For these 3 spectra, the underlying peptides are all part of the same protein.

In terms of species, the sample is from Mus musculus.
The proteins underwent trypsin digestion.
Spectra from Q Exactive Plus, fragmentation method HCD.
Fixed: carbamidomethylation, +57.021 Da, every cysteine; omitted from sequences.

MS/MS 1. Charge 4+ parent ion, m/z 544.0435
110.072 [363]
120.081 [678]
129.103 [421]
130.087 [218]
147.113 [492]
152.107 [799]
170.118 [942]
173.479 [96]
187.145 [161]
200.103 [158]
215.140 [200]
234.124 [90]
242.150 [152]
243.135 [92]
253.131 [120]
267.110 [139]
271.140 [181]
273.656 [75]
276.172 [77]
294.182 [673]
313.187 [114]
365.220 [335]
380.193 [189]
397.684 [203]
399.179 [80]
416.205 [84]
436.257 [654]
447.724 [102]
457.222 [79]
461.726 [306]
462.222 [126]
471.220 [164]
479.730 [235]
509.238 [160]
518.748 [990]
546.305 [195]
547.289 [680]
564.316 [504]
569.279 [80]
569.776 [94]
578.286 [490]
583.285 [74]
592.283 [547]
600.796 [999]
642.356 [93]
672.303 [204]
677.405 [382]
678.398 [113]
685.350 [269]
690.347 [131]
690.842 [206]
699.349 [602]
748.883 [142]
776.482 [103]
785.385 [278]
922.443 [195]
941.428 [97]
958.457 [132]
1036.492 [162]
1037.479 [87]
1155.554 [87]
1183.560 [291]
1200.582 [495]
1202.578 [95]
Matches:
#1 LEHEYIHNFK[hydroxyisobutyryl]VLQAAFK (confidence 90%)
What each peak is: immonium H = 110.072, immonium F = 120.081, y1-H2O = 129.103, y1-NH3 = 130.087, y1 = 147.113, int QA = 200.103, a2 = 215.140, int LQ = 242.150, b2 = 243.135, int EH = 267.110, int QAA = 271.140, y2-H2O = 276.172, y2 = 294.182, int LQA = 313.187, y3 = 365.220, b3 = 380.193, int HNF = 399.179, y4 = 436.257, b7++ = 461.726, b4 = 509.238, b8++ = 518.748, y5-NH3 = 547.289, y5 = 564.316, b9++ = 592.283, b5 = 672.303, y6 = 677.405, b10-H2O++ = 690.347, b10-NH3++ = 690.842, b10++ = 699.349, b11++ = 748.883, b6 = 785.385, b7 = 922.443, b8 = 1036.492, b9 = 1183.560

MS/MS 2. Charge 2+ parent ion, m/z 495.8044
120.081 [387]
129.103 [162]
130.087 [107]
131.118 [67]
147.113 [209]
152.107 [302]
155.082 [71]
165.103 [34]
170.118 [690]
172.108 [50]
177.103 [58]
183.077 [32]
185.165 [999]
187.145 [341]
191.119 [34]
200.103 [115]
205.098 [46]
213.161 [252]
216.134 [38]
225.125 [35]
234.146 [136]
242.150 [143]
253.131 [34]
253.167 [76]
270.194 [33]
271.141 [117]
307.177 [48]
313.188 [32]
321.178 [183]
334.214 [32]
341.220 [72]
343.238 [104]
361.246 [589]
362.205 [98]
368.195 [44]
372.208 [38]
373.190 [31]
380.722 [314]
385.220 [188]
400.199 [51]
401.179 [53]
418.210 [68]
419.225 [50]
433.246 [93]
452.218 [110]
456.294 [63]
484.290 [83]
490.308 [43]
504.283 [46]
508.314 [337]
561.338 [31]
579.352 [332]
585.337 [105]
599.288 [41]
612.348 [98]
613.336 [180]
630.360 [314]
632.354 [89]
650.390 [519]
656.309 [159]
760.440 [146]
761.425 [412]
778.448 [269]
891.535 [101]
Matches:
#1 VLQAAFK[hydroxyisobutyryl]K (confidence 90%)
What each peak is: immonium F = 120.081, y1-H2O = 129.103, y1-NH3 = 130.087, y1 = 147.113, int QA-CO = 172.108, a2 = 185.165, int QA = 200.103, b2 = 213.161, int LQ = 242.150, int QAA = 271.141, int LQA = 313.188, b3 = 341.220, y2-H2O = 343.238, y2 = 361.246, int QAAF = 418.210, int AFK[hydroxyisobutyryl] = 433.246, y3-H2O = 490.308, int AAFK[hydroxyisobutyryl] = 504.283, y3 = 508.314, y4-H2O = 561.338, y4 = 579.352, b6-H2O = 612.348, b6-NH3 = 613.336, b6 = 630.360, y5 = 650.390, y6-NH3 = 761.425, y6 = 778.448, y7 = 891.535

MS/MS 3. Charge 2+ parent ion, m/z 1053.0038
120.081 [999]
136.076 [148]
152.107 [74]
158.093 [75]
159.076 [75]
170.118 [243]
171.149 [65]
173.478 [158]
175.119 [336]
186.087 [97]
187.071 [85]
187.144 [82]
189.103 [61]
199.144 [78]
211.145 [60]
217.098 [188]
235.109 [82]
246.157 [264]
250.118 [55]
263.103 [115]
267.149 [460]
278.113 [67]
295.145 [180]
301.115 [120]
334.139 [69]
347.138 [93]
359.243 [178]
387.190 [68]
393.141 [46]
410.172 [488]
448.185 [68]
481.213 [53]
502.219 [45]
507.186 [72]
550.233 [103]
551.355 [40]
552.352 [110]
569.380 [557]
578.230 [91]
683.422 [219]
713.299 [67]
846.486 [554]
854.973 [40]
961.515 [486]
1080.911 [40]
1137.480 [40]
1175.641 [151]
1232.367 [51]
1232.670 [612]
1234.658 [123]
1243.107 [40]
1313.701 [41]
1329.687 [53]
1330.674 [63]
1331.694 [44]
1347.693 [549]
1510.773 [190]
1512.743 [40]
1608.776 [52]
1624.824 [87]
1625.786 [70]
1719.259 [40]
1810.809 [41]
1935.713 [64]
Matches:
#1 FFDANYDGK[hydroxyisobutyryl]DYNPLLAR (confidence 90%)
What each peak is: immonium F = 120.081, immonium Y = 136.076, y1-NH3 = 158.093, int DA-CO = 159.076, y1 = 175.119, int AN = 186.087, int DA = 187.071, int PL = 211.145, int FD-CO = 235.109, y2 = 246.157, int NY-CO = 250.118, int FD = 263.103, a2 = 267.149, int NY = 278.113, b2 = 295.145, int DAN = 301.115, int FDA = 334.139, y3 = 359.243, int DGK[hydroxyisobutyryl] = 387.190, int NYD = 393.141, b3 = 410.172, int FDAN = 448.185, b4 = 481.213, int DGK[hydroxyisobutyryl]D = 502.219, y5-NH3 = 552.352, y5 = 569.380, b5-NH3 = 578.230, y6 = 683.422, y7 = 846.486, y8 = 961.515, y9 = 1175.641, y10 = 1232.670, y11-H2O = 1329.687, y11-NH3 = 1330.674, y11 = 1347.693, y12 = 1510.773

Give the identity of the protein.
Microtubule-associated protein RP/EB family member 3 (Mapre3, Q6PER3).

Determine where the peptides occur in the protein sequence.
LEHEYIHNFKVLQAAFK (67-83), VLQAAFKK (77-84), FFDANYDGKDYNPLLAR (114-130).

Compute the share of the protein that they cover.
A total of 35 of 281 residues (12%).